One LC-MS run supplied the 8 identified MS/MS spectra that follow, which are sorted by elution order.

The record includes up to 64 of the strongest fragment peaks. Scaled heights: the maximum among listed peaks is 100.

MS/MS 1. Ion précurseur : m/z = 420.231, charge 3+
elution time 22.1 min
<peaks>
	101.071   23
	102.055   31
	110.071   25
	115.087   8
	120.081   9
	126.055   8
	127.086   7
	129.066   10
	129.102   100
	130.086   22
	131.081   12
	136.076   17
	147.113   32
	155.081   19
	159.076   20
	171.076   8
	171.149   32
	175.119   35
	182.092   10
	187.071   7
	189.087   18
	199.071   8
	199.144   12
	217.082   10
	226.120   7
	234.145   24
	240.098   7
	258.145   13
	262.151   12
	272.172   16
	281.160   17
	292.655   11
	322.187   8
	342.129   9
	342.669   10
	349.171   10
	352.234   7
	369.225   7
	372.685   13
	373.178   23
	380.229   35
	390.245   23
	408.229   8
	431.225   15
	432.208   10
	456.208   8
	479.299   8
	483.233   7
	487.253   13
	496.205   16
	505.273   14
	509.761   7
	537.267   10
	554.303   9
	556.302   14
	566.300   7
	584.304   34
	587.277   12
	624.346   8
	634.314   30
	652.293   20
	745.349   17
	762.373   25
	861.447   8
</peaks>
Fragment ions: 101.071 [a1]; 102.055 [Imm-E]; 129.102 [y1-H2O]; 130.086 [y1-NH3]; 147.113 [y1]; 182.092 [b2-H2O]; 281.160 [b3-H2O]; 372.685 [y6-H2O^2]; 373.178 [y6-NH3^2]; 380.229 [b4-H2O]; 390.245 [y3]; 431.225 [y7^2]; 479.299 [b5-H2O]; 505.273 [y4]; 634.314 [y5]; 745.349 [y6-NH3]; 762.373 [y6]; 861.447 [y7]
Putative peptide: QAVVVQEDSRK
Match confidence: 99%
Lower-ranked matches: -
Molecular formula: C52H91N17O19

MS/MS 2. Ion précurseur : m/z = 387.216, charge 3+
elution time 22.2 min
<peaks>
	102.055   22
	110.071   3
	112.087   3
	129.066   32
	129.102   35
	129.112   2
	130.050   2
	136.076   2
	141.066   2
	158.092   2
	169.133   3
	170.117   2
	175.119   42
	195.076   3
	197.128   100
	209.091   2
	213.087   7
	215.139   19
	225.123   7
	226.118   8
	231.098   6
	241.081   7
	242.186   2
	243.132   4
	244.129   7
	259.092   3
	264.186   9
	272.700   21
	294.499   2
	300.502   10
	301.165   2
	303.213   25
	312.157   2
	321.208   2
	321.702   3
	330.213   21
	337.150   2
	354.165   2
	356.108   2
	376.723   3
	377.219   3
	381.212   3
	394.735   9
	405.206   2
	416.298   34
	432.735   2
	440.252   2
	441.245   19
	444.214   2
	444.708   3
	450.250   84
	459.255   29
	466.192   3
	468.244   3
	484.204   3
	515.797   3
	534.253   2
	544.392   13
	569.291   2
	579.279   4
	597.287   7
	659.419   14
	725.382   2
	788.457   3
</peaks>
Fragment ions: 102.055 [a1]; 112.087 [Imm-R-NH3]; 129.112 [Imm-R]; 158.092 [y1-NH3]; 175.119 [y1]; 215.139 [a2]; 225.123 [b2-H2O]; 231.098 [int(EE-CO)]; 241.081 [int(EE-H2O)]; 242.186 [int(KL)]; 243.132 [b2]; 244.129 [int(DK)]; 259.092 [int(EE)]; 264.186 [y4-NH3^2]; 272.700 [y4^2]; 303.213 [y2]; 321.208 [y5-H2O^2]; 321.702 [y5-NH3^2]; 330.213 [y5^2]; 354.165 [b3-H2O]; 381.212 [precursor-H2O^3]; 394.735 [y6^2]; 416.298 [y3]; 450.250 [y7-H2O^2]; 459.255 [y7^2]; 515.797 [y8^2]; 544.392 [y4]; 659.419 [y5]; 788.457 [y6]
Putative peptide: EIEEDKLKR
Match confidence: 99%
Lower-ranked matches: -
Molecular formula: C49H86N14O18

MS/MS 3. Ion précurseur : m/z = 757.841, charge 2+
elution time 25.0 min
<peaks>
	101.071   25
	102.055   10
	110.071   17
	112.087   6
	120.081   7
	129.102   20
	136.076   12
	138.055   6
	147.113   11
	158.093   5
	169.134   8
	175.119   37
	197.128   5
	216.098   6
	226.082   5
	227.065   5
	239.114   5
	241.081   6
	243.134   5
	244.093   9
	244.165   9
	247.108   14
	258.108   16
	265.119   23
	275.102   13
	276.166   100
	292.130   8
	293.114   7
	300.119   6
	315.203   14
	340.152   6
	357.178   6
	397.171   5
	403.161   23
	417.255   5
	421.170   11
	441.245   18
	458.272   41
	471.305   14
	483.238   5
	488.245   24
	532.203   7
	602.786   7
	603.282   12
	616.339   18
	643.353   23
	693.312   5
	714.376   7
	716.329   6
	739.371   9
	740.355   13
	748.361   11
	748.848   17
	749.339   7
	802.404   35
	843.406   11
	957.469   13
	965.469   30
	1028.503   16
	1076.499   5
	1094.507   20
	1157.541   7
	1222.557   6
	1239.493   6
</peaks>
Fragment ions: 101.071 [Imm-Q]; 102.055 [a1]; 112.087 [Imm-R-NH3]; 136.076 [Imm-Y]; 158.093 [y1-NH3]; 175.119 [y1]; 258.108 [int(QE)]; 265.119 [a2]; 275.102 [b2-H2O]; 276.166 [y2]; 292.130 [int(YQ)]; 293.114 [b2]; 403.161 [b3-H2O]; 421.170 [b3]; 483.238 [y8^2]; 488.245 [y4]; 532.203 [b4-H2O]; 602.786 [y10-H2O^2]; 603.282 [y10-NH3^2]; 616.339 [y5]; 693.312 [y11^2]; 802.404 [y7]; 965.469 [y8]; 1076.499 [y9-H2O]; 1094.507 [y9]; 1222.557 [y10]
Putative peptide: EYQEYGEKPDTR
Match confidence: 99%
Lower-ranked matches: -
Molecular formula: C65H95N17O25

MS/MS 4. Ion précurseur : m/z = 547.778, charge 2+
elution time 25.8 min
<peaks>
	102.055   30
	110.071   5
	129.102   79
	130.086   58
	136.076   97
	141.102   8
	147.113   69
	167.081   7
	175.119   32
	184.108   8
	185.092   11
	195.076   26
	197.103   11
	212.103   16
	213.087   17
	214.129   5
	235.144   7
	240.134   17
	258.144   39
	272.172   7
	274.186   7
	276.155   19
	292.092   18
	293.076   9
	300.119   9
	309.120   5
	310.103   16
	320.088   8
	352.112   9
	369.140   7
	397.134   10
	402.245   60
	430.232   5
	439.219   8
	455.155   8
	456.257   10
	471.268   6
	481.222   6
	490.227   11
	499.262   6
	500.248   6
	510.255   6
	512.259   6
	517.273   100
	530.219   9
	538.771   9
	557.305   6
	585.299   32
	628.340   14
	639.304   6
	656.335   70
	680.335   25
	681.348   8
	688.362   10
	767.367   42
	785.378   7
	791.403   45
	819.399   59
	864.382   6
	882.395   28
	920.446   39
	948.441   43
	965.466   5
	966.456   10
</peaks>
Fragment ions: 102.055 [Imm-E]; 129.102 [y1-H2O]; 130.086 [y1-NH3]; 136.076 [Imm-Y]; 147.113 [y1]; 197.103 [b2-NH3]; 214.129 [b2]; 258.144 [y2-H2O]; 276.155 [y2]; 439.219 [y3]; 456.257 [b4]; 510.255 [y4]; 538.771 [precursor-H2O^2]; 557.305 [a5]; 585.299 [b5]; 628.340 [a6]; 639.304 [y5]; 656.335 [b6]; 791.403 [a7]; 819.399 [b7]; 920.446 [a8]; 948.441 [b8]
Putative peptide: GRLEEAYEK
Match confidence: 99%
Lower-ranked matches: -
Molecular formula: C47H75N13O17

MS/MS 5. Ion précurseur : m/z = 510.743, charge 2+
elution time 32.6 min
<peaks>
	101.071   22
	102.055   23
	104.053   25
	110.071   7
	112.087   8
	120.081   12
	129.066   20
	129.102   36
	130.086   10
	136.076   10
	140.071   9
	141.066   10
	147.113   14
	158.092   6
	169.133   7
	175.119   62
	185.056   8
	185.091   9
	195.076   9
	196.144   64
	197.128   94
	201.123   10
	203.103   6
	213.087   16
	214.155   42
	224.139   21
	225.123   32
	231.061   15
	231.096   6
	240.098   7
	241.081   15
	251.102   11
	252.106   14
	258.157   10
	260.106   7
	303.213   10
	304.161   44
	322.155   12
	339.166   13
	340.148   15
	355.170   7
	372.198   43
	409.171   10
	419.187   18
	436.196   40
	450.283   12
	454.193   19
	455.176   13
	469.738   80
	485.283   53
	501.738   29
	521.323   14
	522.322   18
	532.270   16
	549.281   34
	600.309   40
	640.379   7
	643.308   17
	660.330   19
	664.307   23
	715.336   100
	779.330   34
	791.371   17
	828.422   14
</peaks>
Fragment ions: 101.071 [a1]; 104.053 [Imm-M]; 112.087 [Imm-R-NH3]; 158.092 [y1-NH3]; 175.119 [y1]; 214.155 [a2]; 224.139 [b2-H2O]; 225.123 [b2-NH3]; 258.157 [y2-CH4SO]; 322.155 [y2]; 339.166 [b3-H2O]; 340.148 [b3-NH3]; 372.198 [y3-CH4SO]; 436.196 [y3]; 454.193 [b4-H2O]; 455.176 [b4-NH3]; 485.283 [y4-CH4SO]; 501.738 [precursor-H2O^2]; 549.281 [y4]; 600.309 [y5-CH4SO]; 664.307 [y5]; 715.336 [y6-CH4SO]; 779.330 [y6]; 828.422 [y7-CH4SO]
Putative peptide: QLDDLNM(ox)R
Match confidence: 99%
Lower-ranked matches: -
Molecular formula: C40H69N13O16S

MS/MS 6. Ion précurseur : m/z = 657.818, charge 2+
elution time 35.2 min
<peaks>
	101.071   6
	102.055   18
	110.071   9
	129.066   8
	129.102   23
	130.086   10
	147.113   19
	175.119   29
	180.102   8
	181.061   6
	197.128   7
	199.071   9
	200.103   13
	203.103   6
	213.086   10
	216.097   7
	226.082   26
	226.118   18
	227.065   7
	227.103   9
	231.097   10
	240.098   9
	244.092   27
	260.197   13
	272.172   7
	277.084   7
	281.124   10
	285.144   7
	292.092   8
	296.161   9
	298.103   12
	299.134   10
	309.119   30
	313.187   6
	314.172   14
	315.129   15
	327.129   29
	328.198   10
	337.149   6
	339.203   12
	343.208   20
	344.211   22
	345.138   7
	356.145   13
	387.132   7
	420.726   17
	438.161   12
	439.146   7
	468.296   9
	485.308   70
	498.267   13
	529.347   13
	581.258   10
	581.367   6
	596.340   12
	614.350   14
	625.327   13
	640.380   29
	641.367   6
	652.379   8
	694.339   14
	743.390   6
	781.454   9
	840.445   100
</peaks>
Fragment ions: 101.071 [Imm-Q]; 102.055 [a1]; 129.102 [y1-H2O]; 130.086 [y1-NH3]; 147.113 [y1]; 203.103 [int(TE-CO)]; 213.086 [int(TE-H2O)]; 216.097 [a2]; 226.082 [b2-H2O]; 226.118 [int(PQ)]; 227.065 [b2-NH3]; 227.103 [int(EP)]; 231.097 [int(TE)]; 244.092 [b2]; 260.197 [y2]; 327.129 [b3-H2O]; 339.203 [int(PQL)]; 345.138 [b3]; 356.145 [int(EPE)]; 420.726 [y7^2]; 485.308 [y4]; 581.258 [int(PEEPQ)]; 596.340 [y5-H2O]; 614.350 [y5]; 694.339 [int(PEEPQL)]; 743.390 [y6]; 840.445 [y7]
Putative peptide: ENTEPEEPQLK as its M+1 isotope
Match confidence: 90%
Lower-ranked matches: -
Molecular formula: C55H88N14O23

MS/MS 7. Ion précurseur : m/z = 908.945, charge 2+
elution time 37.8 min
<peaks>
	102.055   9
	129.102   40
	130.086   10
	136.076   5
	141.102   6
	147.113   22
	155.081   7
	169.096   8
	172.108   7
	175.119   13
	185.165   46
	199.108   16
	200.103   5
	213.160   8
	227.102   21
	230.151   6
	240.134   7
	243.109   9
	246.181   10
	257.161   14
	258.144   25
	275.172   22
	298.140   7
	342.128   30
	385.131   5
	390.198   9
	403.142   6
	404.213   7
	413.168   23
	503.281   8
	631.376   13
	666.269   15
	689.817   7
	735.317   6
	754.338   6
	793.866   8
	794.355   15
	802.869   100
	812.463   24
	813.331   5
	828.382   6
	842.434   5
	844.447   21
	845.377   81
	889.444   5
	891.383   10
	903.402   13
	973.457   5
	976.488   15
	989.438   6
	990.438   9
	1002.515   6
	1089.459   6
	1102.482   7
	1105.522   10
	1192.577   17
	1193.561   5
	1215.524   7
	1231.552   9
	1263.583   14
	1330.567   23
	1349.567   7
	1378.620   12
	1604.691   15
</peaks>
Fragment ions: 102.055 [Imm-E]; 129.102 [y1-H2O]; 130.086 [y1-NH3]; 147.113 [y1]; 185.165 [a2]; 213.160 [b2]; 257.161 [y2-H2O]; 258.144 [y2-NH3]; 275.172 [y2]; 342.128 [int(PED)]; 390.198 [y3]; 403.142 [int(EDAS)]; 413.168 [int(PEDA)]; 503.281 [y4]; 631.376 [y5]; 689.817 [y12^2]; 754.338 [y13^2]; 793.866 [y14-H2O^2]; 794.355 [y14-NH3^2]; 802.869 [y14^2]; 976.488 [y8]; 1105.522 [y9]; 1192.577 [y10]; 1263.583 [y11]; 1378.620 [y12]
Putative peptide: VIPEDASESEEKLDQK
Match confidence: 99%
Lower-ranked matches: -
Molecular formula: C76H125N19O32

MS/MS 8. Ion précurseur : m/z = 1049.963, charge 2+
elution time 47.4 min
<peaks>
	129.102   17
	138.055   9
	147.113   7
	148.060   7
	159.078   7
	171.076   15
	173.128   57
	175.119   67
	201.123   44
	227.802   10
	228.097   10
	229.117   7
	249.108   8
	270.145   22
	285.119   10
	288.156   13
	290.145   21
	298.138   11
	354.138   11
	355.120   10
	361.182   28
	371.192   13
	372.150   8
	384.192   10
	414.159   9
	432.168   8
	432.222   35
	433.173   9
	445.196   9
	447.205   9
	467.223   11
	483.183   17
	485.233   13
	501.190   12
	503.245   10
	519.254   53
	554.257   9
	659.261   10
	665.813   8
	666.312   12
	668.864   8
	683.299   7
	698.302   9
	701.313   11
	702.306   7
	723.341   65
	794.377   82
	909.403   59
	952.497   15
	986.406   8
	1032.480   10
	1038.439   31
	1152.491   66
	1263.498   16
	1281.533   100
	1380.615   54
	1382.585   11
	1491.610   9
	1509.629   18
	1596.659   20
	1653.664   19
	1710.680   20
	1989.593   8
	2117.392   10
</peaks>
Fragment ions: 159.078 [int(TG)]; 173.128 [a2]; 175.119 [y1]; 201.123 [b2]; 229.117 [int(EV)]; 270.145 [b3-H2O]; 288.156 [b3]; 290.145 [y2]; 361.182 [y3]; 371.192 [b4-H2O]; 432.222 [y4]; 485.233 [b6-H2O]; 503.245 [b6]; 519.254 [y5]; 666.312 [y6]; 701.313 [b8-H2O]; 723.341 [y7]; 794.377 [y8]; 909.403 [y9]; 1038.439 [y10]; 1152.491 [y11]; 1281.533 [y12]; 1380.615 [y13]; 1509.629 [y14]; 1596.659 [y15]
Putative peptide: SLSTGGSEVENEDAGFSAADR
Match confidence: 99%
Lower-ranked matches: -
Molecular formula: C84H131N25O38

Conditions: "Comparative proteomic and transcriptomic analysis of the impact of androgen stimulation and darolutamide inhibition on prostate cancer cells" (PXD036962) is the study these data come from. Organism(s): Homo sapiens. Sample details: strain: VCaP; material: prostate cancer cell line. Digestion protease: trypsin. Instrument: Q Exactive Plus; fragmentation: HCD.